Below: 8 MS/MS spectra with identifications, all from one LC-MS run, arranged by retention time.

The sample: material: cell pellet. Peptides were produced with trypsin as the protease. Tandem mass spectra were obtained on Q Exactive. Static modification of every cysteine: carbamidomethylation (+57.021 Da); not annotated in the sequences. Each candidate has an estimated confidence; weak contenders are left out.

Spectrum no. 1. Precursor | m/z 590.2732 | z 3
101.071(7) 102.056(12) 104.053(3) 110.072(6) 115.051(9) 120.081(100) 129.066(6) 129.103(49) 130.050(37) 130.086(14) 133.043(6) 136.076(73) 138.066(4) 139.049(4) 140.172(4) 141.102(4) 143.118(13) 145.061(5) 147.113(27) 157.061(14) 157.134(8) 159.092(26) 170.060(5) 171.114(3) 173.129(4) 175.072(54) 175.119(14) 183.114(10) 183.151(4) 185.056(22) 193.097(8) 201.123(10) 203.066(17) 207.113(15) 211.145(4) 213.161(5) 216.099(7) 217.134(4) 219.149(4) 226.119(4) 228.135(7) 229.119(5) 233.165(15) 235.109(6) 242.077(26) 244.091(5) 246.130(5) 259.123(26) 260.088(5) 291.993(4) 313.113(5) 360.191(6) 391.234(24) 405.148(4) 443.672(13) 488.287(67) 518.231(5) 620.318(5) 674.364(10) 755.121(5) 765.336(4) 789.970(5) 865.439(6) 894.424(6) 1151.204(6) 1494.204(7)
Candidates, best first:
  DSGAVFDCKDWPPFK [0.90]
Peak identities: GA-28 internal = 101.07; imm(F) = 120.08; GA internal = 129.07; y1-18 = 129.10; y1-17 = 130.09; imm(C(cam)) = 133.04; AV-28 internal = 143.12; SG internal = 145.06; y1 = 147.11; imm(W) = 159.09; AV internal = 171.11; a2 = 175.07; b2-18 = 185.06; b2 = 203.07; SGA internal = 216.10; GAV internal = 228.14; b3-18 = 242.08; b3 = 260.09; b4-18 = 313.11; y3 = 391.23; y4 = 488.29; y5 = 674.36

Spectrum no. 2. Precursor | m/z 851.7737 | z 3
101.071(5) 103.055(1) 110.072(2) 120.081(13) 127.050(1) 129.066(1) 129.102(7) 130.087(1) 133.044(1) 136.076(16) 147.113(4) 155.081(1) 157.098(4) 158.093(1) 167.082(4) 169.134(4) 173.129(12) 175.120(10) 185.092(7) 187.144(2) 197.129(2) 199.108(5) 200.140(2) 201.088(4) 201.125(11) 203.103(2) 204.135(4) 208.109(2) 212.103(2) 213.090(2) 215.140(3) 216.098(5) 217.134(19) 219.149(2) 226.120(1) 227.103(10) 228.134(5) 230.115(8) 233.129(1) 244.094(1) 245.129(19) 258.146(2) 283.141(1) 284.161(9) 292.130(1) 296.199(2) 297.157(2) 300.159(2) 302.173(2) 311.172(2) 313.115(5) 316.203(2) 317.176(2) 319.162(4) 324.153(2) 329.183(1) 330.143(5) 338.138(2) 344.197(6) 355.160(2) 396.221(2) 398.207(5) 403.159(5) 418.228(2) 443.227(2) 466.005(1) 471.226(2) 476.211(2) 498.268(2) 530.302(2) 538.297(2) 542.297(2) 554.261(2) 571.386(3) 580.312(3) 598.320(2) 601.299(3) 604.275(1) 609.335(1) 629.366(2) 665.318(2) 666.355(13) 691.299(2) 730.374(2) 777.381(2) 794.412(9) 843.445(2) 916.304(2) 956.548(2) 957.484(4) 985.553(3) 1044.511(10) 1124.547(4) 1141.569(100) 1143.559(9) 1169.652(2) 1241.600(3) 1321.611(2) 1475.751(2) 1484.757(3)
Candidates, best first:
  TVTINSVQPEPFVPSYQGASIYR [0.99]
Peak identities: imm(Q) = 101.07; imm(F) = 120.08; GA internal = 129.07; imm(Y) = 136.08; PS-28 internal = 157.10; y1-17 = 158.09; PS-18 internal = 167.08; VP-28 internal = 169.13; a2 = 173.13; y1 = 175.12; PS internal = 185.09; TI-28 internal = 187.14; VP internal = 197.13; PE-28 internal = 199.11; IN-28 internal = 200.14; b2 = 201.13; TI internal = 215.14; GAS internal = 216.10; PF-28 internal = 217.13; QP internal = 226.12; PE internal = 227.10; IN internal = 228.13; PF internal = 245.13; b3-18 = 284.16; YQ internal = 292.13; b3 = 302.17; TIN-18 internal = 311.17; PEP internal = 324.15; TIN internal = 329.18; PFV internal = 344.20; QPE internal = 355.16; PEPF internal = 471.23; PSYQ internal = 476.21; y4 = 538.30; b6-18 = 598.32; PSYQGA internal = 604.28; y5 = 609.34; y6 = 666.36; y7-17 = 777.38; y7 = 794.41; b8 = 843.45; y8 = 957.48; y9 = 1044.51; y10-17 = 1124.55; y10 = 1141.57; y13 = 1484.76

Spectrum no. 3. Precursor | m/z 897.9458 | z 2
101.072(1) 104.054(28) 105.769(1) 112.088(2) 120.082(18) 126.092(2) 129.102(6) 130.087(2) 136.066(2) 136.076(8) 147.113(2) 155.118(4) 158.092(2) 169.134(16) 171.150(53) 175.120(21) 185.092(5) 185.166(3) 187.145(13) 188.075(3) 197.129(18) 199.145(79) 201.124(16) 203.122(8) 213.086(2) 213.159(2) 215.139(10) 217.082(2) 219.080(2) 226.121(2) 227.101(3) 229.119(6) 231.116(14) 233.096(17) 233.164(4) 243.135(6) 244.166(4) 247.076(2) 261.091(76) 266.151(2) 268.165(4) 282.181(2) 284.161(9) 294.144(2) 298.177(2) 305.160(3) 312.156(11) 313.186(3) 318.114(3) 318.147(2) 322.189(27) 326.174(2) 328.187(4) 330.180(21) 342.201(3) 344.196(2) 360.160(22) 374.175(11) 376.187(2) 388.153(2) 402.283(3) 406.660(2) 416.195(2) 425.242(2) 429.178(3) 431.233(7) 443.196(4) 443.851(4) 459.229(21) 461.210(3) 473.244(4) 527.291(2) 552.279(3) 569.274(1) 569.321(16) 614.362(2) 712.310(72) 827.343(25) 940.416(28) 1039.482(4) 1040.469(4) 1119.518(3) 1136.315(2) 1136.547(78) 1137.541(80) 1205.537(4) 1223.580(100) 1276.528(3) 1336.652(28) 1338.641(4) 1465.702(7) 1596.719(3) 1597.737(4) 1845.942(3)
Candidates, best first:
  VVMEISPVIDCTEFR [0.99]
Peak identities: imm(M) = 104.05; imm(R-17) = 112.09; imm(F) = 120.08; y1-17 = 158.09; PV-28 internal = 169.13; a2 = 171.15; y1 = 175.12; SP internal = 185.09; VI-28 internal = 185.17; PV internal = 197.13; b2 = 199.15; IS internal = 201.12; VM-28 internal = 203.12; VI internal = 213.16; EI-28 internal = 215.14; ID internal = 229.12; VM internal = 231.12; ME-28 internal = 233.10; EI internal = 243.14; ME internal = 261.09; SPV-18 internal = 266.15; SPV internal = 284.16; ISP internal = 298.18; y2-17 = 305.16; y2 = 322.19; VID internal = 328.19; b3 = 330.18; VME internal = 360.16; MEI internal = 374.18; PVID internal = 425.24; a4 = 431.23; b4 = 459.23; MEIS internal = 461.21; VMEI internal = 473.24; y4 = 552.28; y5 = 712.31; y6 = 827.34; y7 = 940.42; y8 = 1039.48; y9-17 = 1119.52; y9 = 1136.55; y9+i = 1137.54; y10 = 1223.58; y11 = 1336.65; y12 = 1465.70; y13 = 1596.72

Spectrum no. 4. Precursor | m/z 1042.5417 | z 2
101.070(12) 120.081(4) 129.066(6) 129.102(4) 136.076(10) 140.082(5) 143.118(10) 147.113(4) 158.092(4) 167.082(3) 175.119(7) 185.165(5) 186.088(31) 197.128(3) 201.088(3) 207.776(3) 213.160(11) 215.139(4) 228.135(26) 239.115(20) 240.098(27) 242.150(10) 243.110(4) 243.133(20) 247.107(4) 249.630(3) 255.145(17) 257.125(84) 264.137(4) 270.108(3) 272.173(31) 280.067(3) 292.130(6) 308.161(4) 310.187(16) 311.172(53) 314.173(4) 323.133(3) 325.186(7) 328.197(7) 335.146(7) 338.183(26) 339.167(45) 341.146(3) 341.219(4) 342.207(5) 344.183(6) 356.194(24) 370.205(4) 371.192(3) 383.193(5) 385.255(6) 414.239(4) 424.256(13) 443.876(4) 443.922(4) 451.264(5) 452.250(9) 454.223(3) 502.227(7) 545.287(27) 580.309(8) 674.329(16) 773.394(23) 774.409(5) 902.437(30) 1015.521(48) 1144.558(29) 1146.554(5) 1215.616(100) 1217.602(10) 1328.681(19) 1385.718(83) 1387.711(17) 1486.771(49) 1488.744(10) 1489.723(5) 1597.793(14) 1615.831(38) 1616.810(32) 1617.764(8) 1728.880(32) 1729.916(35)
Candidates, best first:
  QGAVLETGIAELEVECLPR [0.99]
Peak identities: a1 = 101.07; GA internal = 129.07; a2 = 158.09; y1 = 175.12; VL-28 internal = 185.17; b2 = 186.09; AE internal = 201.09; VL internal = 213.16; LE-28 internal = 215.14; GAV internal = 228.14; b3-18 = 239.12; b3-17 = 240.10; GIA internal = 242.15; LE internal = 243.13; y2-17 = 255.15; b3 = 257.13; y2 = 272.17; IAE internal = 314.17; a4 = 328.20; b4-18 = 338.18; b4-17 = 339.17; GAVL internal = 341.22; LET internal = 344.18; b4 = 356.19; GIAE internal = 371.19; y3 = 385.26; b5-18 = 451.26; b5-17 = 452.25; y4 = 545.29; b6-18 = 580.31; y5 = 674.33; y6 = 773.39; y7 = 902.44; y8 = 1015.52; y9 = 1144.56; y10 = 1215.62; y11 = 1328.68; y12 = 1385.72; y13 = 1486.77; y14-18 = 1597.79; y14 = 1615.83; y15 = 1728.88

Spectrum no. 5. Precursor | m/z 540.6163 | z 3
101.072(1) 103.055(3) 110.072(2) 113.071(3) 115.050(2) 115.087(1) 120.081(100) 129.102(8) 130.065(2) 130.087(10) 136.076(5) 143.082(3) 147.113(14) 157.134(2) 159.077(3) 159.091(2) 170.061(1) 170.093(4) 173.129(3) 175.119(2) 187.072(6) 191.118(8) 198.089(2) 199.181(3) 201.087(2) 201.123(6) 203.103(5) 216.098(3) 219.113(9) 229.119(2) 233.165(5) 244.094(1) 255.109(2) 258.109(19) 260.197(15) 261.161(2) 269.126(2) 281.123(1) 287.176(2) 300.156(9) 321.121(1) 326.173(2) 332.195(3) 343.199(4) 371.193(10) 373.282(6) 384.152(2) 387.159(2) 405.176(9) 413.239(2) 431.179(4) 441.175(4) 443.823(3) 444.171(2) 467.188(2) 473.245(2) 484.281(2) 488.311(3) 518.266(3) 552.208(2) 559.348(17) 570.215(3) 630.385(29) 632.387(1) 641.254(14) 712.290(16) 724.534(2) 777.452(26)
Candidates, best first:
  GGTGGEEAALFAADLLK [0.99]
Peak identities: b2 = 115.05; AA-28 internal = 115.09; imm(F) = 120.08; y1-18 = 129.10; y1-17 = 130.09; AA internal = 143.08; y1 = 147.11; GT internal = 159.08; GE internal = 187.07; FA-28 internal = 191.12; b3-18 = 198.09; EA internal = 201.09; DL-28 internal = 201.12; b3 = 216.10; FA internal = 219.11; DL internal = 229.12; LF-28 internal = 233.17; GGE internal = 244.09; b4-18 = 255.11; AAD internal = 258.11; y2 = 260.20; LF internal = 261.16; ADL internal = 300.16; ALF internal = 332.20; AADL internal = 371.19; y3 = 373.28; FAAD internal = 405.18; ADLL internal = 413.24; b6-18 = 441.18; y4 = 488.31; y5 = 559.35; b7-18 = 570.22; y6 = 630.39; b8-18 = 641.25; b9-18 = 712.29; y7 = 777.45

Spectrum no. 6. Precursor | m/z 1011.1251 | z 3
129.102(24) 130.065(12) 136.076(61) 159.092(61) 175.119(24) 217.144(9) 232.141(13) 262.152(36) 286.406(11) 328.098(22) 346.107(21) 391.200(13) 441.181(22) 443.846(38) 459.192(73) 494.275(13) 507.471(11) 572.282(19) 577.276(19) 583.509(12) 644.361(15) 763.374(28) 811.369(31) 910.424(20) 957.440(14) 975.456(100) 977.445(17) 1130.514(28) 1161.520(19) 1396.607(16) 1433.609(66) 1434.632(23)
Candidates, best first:
  GCKDADVLYTDIWVSM[+15.9949]GEPDSVWESR [0.90]
Peak identities: imm(Y) = 136.08; imm(W) = 159.09; y1 = 175.12; y2 = 262.15; y3 = 391.20; y4 = 577.28; y6 = 763.37; y8-18 = 957.44; y8 = 975.46; y10 = 1161.52

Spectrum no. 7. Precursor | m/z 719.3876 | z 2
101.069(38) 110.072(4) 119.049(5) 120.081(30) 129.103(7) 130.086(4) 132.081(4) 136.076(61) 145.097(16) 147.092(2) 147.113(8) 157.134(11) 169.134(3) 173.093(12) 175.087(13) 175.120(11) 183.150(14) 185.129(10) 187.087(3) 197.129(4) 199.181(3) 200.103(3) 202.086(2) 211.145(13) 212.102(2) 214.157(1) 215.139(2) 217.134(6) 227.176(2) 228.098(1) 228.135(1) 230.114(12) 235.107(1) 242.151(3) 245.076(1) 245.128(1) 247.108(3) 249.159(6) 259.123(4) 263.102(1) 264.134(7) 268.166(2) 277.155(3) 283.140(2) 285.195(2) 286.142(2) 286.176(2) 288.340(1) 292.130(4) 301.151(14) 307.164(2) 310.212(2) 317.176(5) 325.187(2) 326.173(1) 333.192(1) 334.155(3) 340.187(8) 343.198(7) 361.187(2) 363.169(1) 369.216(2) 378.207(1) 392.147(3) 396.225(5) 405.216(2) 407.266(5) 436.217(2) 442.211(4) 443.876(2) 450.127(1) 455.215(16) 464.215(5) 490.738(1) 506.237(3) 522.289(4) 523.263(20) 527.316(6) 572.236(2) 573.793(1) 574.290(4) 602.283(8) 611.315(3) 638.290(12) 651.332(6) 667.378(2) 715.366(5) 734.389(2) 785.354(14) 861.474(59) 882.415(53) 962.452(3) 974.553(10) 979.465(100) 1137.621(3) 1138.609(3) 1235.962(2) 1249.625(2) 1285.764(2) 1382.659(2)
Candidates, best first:
  TAQYLPIEDFLK [0.99]
Peak identities: imm(F) = 120.08; y1-18 = 129.10; y1-17 = 130.09; imm(Y) = 136.08; a2 = 145.10; y1 = 147.11; b2 = 173.09; b3-18 = 283.14; b3 = 301.15; PIE internal = 340.19; AQY internal = 363.17; EDF internal = 392.15; QYL internal = 405.22; y3 = 407.27; a4 = 436.22; PIED internal = 455.22; b4 = 464.22; y4 = 522.29; PIEDF internal = 602.28; y5 = 651.33; PIEDFL internal = 715.37; y7 = 861.47; y8 = 974.55; y9 = 1137.62
Probable second peptide in the scan: ALTQLIDGTYTPPFDNSFR [z=3] - y1 = 175.12; b2 = 185.13; b3 = 286.18; y4 = 523.26; b5 = 527.32; y5 = 638.29; y6 = 785.35; y7 = 882.42; y8 = 979.47

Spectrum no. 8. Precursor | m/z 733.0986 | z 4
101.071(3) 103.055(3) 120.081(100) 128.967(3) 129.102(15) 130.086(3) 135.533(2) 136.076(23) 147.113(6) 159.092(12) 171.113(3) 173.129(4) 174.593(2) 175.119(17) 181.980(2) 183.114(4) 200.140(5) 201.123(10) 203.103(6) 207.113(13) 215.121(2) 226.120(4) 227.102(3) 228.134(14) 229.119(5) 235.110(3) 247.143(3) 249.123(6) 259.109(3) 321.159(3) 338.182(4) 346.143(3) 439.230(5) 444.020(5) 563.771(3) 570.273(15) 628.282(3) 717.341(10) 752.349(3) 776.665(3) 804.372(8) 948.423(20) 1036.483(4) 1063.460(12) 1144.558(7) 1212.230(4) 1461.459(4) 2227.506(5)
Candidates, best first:
  LNSADKETGLDFVEFSLDGSSFMTYR [0.90]
Peak identities: imm(F) = 120.08; imm(Y) = 136.08; GL internal = 171.11; SL-28 internal = 173.13; y1 = 175.12; SL-18 internal = 183.11; a2 = 200.14; SL internal = 201.12; FS-28 internal = 207.11; b2 = 228.13; LD internal = 229.12; FS internal = 235.11; FV internal = 247.14; y2-17 = 321.16; y2 = 338.18; y3 = 439.23; b11-18^2 = 563.77; y4 = 570.27; y5 = 717.34; y6 = 804.37; y8 = 948.42; y9 = 1063.46; b11 = 1144.56